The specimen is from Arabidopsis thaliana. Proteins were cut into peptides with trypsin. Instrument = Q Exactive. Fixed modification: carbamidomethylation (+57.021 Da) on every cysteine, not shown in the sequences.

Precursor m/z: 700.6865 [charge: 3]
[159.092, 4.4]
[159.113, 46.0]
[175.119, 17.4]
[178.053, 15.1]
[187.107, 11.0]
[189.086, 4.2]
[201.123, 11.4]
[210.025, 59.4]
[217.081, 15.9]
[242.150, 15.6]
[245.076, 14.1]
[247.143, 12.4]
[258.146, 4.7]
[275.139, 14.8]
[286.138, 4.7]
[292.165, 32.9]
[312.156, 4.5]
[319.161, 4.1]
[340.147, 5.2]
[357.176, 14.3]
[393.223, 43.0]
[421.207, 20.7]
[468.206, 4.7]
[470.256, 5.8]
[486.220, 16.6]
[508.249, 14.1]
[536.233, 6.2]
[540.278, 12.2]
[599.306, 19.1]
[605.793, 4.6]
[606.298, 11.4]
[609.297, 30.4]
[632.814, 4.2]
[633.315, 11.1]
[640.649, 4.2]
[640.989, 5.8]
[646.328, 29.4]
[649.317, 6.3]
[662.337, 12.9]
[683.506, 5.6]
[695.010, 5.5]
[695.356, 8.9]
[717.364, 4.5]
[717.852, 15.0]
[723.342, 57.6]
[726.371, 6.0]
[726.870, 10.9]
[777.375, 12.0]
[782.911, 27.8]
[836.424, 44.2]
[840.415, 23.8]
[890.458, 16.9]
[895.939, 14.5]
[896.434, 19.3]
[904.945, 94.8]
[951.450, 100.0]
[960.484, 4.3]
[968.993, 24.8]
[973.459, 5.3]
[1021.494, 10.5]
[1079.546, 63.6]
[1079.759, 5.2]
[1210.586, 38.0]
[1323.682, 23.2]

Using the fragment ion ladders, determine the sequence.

The precursor at m/z 700.6865 with charge 3+ has a neutral mass of 2099.038 Da.

y-ion ladder, read starting at the C-terminus, from H2O plus a proton (19.018):
y1 175.119: +156.101 = R
y3 393.223: +218.104 = maybe A + F; order not shown
y4 508.249: +115.026 = D
y5 609.297: +101.048 = T
y6 723.342: +114.045 = N
y7 836.424: +113.082 = L/I
y8 951.450: +115.026 = D
y9 1079.546: +128.096 = K
y10 1210.586: +131.040 = M
From the last y ion up to MH+: 889.46 = an unread stretch

b series, read from the N-terminus, beginning at a proton (1.007):
b2 292.165: +291.158 = maybe K + Y; order not shown
b3 421.207: +129.042 = E
b4 536.233: +115.026 = D
b5 649.317: +113.084 = L/I
b6 777.375: +128.058 = Q
b7 890.458: +113.083 = L/I
b8 1021.494: +131.036 = M

Putting the steps together: <gap 291.158>EDLQLMKDLNTD<gap 218.104>R. This is not a full sequence. L is written for L/I.

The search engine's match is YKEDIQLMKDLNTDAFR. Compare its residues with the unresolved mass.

291.158 Da is YK, whose residues add up to 291.158.
218.104 Da is AF, whose residues add up to 218.106.
Its calculated mass is 2099.036 Da, and the precursor gives 2099.038.

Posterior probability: 0.99
Ions assigned: {"y1": 175.12, "internal TD-CO": 189.09, "internal TD": 217.08, "internal IQ": 242.15, "internal ED": 245.08, "internal KE": 258.15, "b2-NH3": 275.14, "b2": 292.17, "internal DIQ": 357.18, "y3": 393.22, "b3": 421.21, "internal DIQL": 470.26, "internal EDIQ": 486.22, "y4": 508.25, "b4": 536.23, "y9++": 540.28, "y10++": 605.79, "y5": 609.30, "b10++": 632.81, "y16+++": 646.33, "b5": 649.32, "y11++": 662.34, "precursor-NH3+++": 695.01, "y12-H2O++": 717.36, "y12-NH3++": 717.85, "y6": 723.34, "y12++": 726.37, "b6": 777.38, "y13++": 782.91, "y7": 836.42, "y14++": 840.42, "b7": 890.46, "y15-H2O++": 895.94, "y15-NH3++": 896.43, "y15++": 904.95, "y8": 951.45, "y16-NH3++": 960.48, "y16++": 968.99, "b8": 1021.49, "y9": 1079.55, "y10": 1210.59}